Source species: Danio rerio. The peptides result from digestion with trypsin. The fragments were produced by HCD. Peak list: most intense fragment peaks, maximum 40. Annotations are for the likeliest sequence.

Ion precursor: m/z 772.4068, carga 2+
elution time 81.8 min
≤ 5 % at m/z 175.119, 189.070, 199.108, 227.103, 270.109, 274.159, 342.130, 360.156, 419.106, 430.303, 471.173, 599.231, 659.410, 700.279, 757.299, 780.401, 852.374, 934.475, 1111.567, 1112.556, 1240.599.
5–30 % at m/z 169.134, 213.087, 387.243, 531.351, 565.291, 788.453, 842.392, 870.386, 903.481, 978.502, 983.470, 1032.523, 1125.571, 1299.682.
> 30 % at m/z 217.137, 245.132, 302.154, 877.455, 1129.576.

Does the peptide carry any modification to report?
No modifications to list.

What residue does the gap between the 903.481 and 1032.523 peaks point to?
The gap amounts to 129.042; the matching residue is glutamate (E) at residue mass 129.043.

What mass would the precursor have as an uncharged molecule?
From (m/z − 1.00728) × 2 we get 1542.799 Da.

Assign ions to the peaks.
y4 at 430.303 | y5 +T at 531.351 | y6 +Q at 659.410 | y7 +E at 788.453 | y8 +D at 903.481 | y9 +E at 1032.523 | y10 +P at 1129.576 | y10++ at 565.291 | y12 +GI at 1299.682 | b2 +IM at 245.132 | b3 +G at 302.154 | y10-H2O at 1111.567 | y10-NH3 at 1112.556 | a2 at 217.137 | a3 at 274.159 | internal-MG at 189.070 | internal-PE-CO at 199.108 | internal-PE at 227.103 | internal-PED at 342.130 | internal-PEDE at 471.173 | internal-PEDEQ at 599.231 | internal-PEDEQT at 700.279

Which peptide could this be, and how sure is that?
IMGIPEDEQTGLLK
Estimated confidence: almost certain
Runners-up: none

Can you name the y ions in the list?
y4, y5, y6, y7, y8, y9, y10 and y12.